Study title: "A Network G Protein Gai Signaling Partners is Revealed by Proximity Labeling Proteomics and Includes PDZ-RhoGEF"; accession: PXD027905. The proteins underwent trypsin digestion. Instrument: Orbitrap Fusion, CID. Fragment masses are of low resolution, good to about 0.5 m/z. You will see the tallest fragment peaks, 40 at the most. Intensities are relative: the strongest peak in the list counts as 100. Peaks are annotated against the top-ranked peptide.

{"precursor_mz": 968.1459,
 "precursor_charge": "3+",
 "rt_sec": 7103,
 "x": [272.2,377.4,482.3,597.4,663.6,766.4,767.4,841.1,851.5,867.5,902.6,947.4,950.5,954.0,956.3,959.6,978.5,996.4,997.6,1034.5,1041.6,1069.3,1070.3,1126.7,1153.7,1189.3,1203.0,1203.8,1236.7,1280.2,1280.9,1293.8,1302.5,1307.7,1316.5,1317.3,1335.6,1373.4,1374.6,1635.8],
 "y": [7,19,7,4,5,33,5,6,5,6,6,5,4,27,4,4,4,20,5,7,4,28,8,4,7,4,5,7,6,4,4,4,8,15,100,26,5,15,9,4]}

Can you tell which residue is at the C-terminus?
Arginine, R.

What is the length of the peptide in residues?
The peptide is 23 residues long.

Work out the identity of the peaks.
272.2 y2 | 597.4 y5 | 377.4 y6++ | 663.6 y11++ | 841.1 y14++ | 954.0 y16++ | 1069.3 y18++ | 1126.7 y19++ | 1236.7 y21++ | 1280.2 y22++ | 766.4 b5 | 867.5 b6 | 996.4 b7 | 1335.6 b10 | 1153.7 b18++ | 1203.0 b19++ | 1316.5 b21++ | 851.5 y7-NH3 | 978.5 b7-H2O | 767.4 b5 iso1 | 997.6 b7 iso1

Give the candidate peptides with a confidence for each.
[TMT6plex]-NSGYDTEPEIIEETNIDRVPEPR
Probability: 99%
Runners-up: none found

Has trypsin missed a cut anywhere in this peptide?
Yes; the enzyme missed 1, after R18.

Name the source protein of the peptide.
UPF0606 protein KIAA1549L (KIAA1549L, Q6ZVL6), residues 1502 to 1524.

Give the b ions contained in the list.
b5, b6, b7, b10, b18, b19 and b21.